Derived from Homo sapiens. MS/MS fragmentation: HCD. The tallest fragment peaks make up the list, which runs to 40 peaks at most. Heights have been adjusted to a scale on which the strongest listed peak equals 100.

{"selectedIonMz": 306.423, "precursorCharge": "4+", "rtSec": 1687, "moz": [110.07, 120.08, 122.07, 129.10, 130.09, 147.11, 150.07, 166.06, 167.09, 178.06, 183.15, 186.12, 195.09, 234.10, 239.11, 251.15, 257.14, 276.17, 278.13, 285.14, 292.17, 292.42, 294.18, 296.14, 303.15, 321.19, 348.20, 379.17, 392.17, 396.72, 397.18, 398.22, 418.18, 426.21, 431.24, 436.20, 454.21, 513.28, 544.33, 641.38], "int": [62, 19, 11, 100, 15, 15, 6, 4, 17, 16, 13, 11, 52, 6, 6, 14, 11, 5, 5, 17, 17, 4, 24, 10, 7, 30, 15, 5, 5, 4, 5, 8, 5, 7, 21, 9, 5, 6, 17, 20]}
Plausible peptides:
* GHTTGKPLHFK, probability 0.99
Modified residues: none
Elemental formula: C56H87N17O14
Calculated monoisotopic mass: 1221.6618 Da
Explained intensity: 87%
Backbone bonds with an ion: 10 of 10
Species: Homo sapiens
Precursor neutral mass: 1221.663 Da
Stretches of unproven order: none
What each peak is: 110.07 imm. H, 120.08 imm. F, 129.10 y1-H2O+, 130.09 y1-NH3+, 147.11 y1+, 167.09 a2+, 186.12 internal GK, 195.09 b2+, 239.11 internal HT, 251.15 internal LH, 257.14 internal HF-CO, 276.17 y7+++, 278.13 b3-H2O+, 285.14 internal HF, 292.17 y10++++, 292.42 y10++++ iso1, 294.18 y2+, 296.14 b3+, 321.19 y5++, 348.20 internal PLH, 379.17 b4-H2O+, 396.72 b8++, 397.18 b4+, 398.22 internal LHF, 426.21 a5+, 431.24 y3+, 436.20 b5-H2O+, 454.21 b5+, 544.33 y4+, 641.38 y5+